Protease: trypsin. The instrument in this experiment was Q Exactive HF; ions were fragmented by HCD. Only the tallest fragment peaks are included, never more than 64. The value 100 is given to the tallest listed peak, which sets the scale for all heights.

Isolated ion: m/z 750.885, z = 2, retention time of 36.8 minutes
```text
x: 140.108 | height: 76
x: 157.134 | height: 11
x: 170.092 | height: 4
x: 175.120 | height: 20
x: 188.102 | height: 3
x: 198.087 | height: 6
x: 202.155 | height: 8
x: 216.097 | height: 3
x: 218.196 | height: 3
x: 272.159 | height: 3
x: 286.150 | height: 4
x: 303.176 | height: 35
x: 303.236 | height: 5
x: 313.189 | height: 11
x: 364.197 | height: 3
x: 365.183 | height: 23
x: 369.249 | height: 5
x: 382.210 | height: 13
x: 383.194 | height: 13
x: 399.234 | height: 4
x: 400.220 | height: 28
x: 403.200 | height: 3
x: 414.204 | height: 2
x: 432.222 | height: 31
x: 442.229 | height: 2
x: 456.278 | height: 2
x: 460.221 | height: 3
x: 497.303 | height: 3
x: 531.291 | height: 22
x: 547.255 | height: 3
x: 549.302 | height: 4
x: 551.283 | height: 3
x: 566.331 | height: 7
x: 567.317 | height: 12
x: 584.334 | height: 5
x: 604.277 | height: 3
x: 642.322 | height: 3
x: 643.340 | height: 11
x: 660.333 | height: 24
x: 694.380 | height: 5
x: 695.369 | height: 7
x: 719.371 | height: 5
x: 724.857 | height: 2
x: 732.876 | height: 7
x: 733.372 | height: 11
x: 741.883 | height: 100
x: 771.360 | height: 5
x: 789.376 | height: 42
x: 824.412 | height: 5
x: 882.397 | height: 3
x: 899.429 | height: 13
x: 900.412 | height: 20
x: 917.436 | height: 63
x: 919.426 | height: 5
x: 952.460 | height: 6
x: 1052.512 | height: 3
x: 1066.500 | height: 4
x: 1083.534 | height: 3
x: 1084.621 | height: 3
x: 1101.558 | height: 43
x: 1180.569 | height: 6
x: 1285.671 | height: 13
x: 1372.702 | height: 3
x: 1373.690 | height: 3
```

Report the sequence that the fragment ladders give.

Taking the precursor at m/z 750.885 with its charge of 2+, we get a neutral mass of 1499.755 Da.

In the y series, reading runs from the C-terminus and begins at water plus a proton (19.018):
y1 175.120: +156.102 = R
y2 303.176: +128.056 = Q
y3 432.222: +129.046 = E
y4 531.291: +99.069 = V
y5 660.333: +129.042 = E
y6 789.376: +129.043 = E
y7 917.436: +128.060 = Q
y 1101.558: +184.122 = a gap, perhaps A + L/I
y 1285.671: +184.113 = a gap, perhaps A + L/I
y 1372.702: +87.031 = S
Step from the last y ion to MH+: 128.06 = Q

b ladder, starting at 1.007 for a proton, read from the N-terminus:
b2 216.097: +215.090 = a gap, perhaps N + T, or Q + S
b 400.220: +184.123 = a gap, perhaps A + L/I

Result: QS{184.123}{184.122}QEEVEQR, incomplete where a mass is shown.

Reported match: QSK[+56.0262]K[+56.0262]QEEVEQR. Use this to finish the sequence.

- K[+56.0262]: calculated 184.121, observed 184.123
- K[+56.0262]: calculated 184.121, observed 184.122
Its calculated mass is 1499.758 Da, and the precursor gives 1499.755.

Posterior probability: 0.90
What each peak is: 175.120 y1, 188.102 a2, 198.087 b2-18, 216.097 b2, 272.159 internal SK[+56.0262], 286.150 y2-17, 303.176 y2, 313.189 internal K[+56.0262]Q, 369.249 internal K[+56.0262]K[+56.0262], 382.210 b3-18, 383.194 b3-17, 400.220 b3, 432.222 y3, 442.229 internal K[+56.0262]QE, 531.291 y4, 551.283 y8^2, 566.331 b4-18, 567.317 b4-17, 642.322 y5-18, 643.340 y9^2, 660.333 y5, 695.369 b5-17, 741.883 precursor-18^2, 771.360 y6-18, 789.376 y6, 824.412 b6-17, 899.429 y7-18, 900.412 y7-17, 917.436 y7, 1101.558 y8, 1285.671 y9, 1372.702 y10